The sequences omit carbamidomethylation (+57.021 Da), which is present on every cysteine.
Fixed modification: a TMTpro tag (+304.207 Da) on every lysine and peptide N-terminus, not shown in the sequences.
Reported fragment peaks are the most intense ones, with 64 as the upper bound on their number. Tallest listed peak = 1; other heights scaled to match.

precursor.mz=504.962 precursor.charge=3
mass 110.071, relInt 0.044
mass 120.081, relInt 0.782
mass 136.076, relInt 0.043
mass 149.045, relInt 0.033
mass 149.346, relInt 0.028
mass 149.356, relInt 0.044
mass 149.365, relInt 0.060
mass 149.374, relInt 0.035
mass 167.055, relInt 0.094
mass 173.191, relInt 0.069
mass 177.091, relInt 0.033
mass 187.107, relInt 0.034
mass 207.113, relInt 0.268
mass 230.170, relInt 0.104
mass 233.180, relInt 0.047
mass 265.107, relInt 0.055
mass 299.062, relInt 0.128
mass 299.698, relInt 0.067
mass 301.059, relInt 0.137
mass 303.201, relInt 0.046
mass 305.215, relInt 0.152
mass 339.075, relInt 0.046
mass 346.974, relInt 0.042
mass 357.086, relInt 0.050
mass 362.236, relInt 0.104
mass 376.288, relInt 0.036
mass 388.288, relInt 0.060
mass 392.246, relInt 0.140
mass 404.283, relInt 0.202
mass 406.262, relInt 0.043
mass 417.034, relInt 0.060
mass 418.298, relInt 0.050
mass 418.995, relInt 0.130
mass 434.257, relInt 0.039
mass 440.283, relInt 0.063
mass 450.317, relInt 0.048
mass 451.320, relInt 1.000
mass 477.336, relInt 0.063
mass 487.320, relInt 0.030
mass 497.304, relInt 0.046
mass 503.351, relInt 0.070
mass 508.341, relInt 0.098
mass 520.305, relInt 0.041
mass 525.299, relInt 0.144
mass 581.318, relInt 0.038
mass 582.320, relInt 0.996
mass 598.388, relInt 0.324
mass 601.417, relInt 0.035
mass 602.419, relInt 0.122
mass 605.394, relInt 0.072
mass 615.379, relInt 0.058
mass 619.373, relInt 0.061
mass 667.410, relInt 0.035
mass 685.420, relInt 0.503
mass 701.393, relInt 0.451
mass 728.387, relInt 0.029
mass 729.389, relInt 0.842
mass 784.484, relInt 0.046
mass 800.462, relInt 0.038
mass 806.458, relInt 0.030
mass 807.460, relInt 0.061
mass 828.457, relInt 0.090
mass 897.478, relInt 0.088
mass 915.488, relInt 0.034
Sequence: GYGFVSFK 0.99
Modifications: only the fixed ones
Chemical formula: C61[13C]14H111N11[15N]4O17
Calculated mass: 1511.8633 Da
Matched intensity: 66%
Bond coverage: 7 of 7
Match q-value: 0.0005
Protein's organism: Mus musculus
Stretches of unproven order: none
Ions assigned: 120.081 (immonium F); 136.076 (immonium Y); 187.107 (internal VS); 299.698 (y2++); 305.215 (intact tag); 362.236 (b1); 451.320 (y1); 497.304 (a2); 525.299 (b2); 582.320 (b3); 598.388 (y2); 667.410 (y3-H2O); 685.420 (y3); 701.393 (a4); 729.389 (b4); 784.484 (y4); 800.462 (a5); 828.457 (b5); 897.478 (b6-H2O); 915.488 (b6)

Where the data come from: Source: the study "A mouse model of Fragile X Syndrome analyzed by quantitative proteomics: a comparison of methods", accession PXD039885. Biological source: Mus musculus. Experimental condition: material: cerebellum; tmt mix: wild type and Fmr1 knockout. Cleaved with trypsin. Instrument and fragmentation method: Orbitrap Eclipse, HCD.